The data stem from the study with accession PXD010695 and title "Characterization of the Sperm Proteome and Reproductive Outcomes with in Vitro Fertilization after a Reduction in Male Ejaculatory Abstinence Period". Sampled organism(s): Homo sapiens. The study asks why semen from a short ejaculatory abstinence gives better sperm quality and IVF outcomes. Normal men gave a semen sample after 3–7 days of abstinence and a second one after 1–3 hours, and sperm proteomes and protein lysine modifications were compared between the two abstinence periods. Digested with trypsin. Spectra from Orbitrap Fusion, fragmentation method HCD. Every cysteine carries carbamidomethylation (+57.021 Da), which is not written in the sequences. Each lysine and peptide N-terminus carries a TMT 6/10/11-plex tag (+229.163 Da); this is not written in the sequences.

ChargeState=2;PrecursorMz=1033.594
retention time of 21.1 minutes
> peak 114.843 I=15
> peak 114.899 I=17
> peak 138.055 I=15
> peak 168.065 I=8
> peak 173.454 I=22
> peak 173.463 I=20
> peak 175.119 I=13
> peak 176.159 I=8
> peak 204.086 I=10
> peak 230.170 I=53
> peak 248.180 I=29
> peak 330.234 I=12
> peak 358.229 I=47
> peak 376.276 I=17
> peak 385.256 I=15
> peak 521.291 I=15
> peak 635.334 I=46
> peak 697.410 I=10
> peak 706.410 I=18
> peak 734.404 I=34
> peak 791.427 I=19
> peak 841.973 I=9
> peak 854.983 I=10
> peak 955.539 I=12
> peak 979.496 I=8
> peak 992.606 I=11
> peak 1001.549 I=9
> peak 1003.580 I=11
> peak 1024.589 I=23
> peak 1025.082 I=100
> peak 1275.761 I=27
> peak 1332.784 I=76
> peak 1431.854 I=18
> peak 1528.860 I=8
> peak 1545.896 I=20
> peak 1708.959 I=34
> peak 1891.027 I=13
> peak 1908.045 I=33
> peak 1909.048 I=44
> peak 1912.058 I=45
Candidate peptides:
- QYNVGPSVSKYPLR, probability 0.99
Modifications: only the fixed ones
Explained intensity: 63%
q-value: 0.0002
Order not shown by the fragments: P6-V8, S9-Y11, P12-L13
What each peak is: 175.119 y1, 385.256 y3, 992.606 y6, 1275.761 y9, 1332.784 y10, 1431.854 y11, 1545.896 y12, 1708.959 y13, 854.983 y13^2+, 358.229 b1, 521.291 b2, 635.334 b3, 734.404 b4, 791.427 b5, 1528.860 y12-17, 330.234 a1, 706.410 a4, 1024.589 precursor-18^2+, 1025.082 precursor-17^2+, 230.170 cleaved tag